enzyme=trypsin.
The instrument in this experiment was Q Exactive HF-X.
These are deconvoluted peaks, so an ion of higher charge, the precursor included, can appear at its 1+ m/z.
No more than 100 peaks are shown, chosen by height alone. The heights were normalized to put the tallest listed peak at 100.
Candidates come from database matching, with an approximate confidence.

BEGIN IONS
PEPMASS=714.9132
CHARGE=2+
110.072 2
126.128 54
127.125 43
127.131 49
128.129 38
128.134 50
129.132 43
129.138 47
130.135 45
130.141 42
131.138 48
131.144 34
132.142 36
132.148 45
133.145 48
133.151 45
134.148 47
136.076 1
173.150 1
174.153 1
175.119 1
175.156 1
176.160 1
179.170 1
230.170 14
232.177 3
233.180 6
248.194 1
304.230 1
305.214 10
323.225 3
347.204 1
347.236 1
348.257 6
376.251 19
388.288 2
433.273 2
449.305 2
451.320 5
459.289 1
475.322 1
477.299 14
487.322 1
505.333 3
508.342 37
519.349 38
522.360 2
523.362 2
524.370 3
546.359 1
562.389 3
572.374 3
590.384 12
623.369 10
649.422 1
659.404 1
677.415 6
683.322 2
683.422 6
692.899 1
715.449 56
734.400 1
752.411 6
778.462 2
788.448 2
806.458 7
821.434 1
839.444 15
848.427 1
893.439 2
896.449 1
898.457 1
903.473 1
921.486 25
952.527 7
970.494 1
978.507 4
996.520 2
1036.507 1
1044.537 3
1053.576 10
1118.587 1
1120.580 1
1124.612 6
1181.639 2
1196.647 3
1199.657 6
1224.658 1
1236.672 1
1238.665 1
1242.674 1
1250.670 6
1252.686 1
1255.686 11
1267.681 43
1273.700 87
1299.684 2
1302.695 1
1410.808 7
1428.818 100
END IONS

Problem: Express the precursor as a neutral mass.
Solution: 1427.812 Da, which is the difference m/z − 1.00728 multiplied by 2.

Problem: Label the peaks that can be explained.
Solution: y1 at 451.320; y2 at 508.342; y3 at 623.369; y4 at 752.411; y5 at 839.444; y6 at 952.527; y7 at 1053.576; b1 at 376.251; b2 at 477.299; b3 at 590.384; b4 at 677.415; b5 at 806.458; b6 at 921.486; b7 at 978.507; y4-H2O at 734.400; y5-H2O at 821.434; b2-H2O at 459.289; b3-H2O at 572.374; b4-H2O at 659.404; b5-H2O at 788.448; b6-H2O at 903.473; a1 at 348.257; a2 at 449.305; a3 at 562.389; a4 at 649.422; a5 at 778.462; p at 1428.818; cleaved tag at 305.214; reporter at 126.128; reporter at 127.125; reporter at 127.131; reporter at 128.129; reporter at 128.134; reporter at 129.132; reporter at 129.138; reporter at 130.135; reporter at 130.141; reporter at 131.138; reporter at 131.144; reporter at 132.142; reporter at 132.148; reporter at 133.145; reporter at 133.151; reporter at 134.148

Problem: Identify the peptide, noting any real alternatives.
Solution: [TMTpro]-ATLSEDGK[TMTpro]
Conf.: very high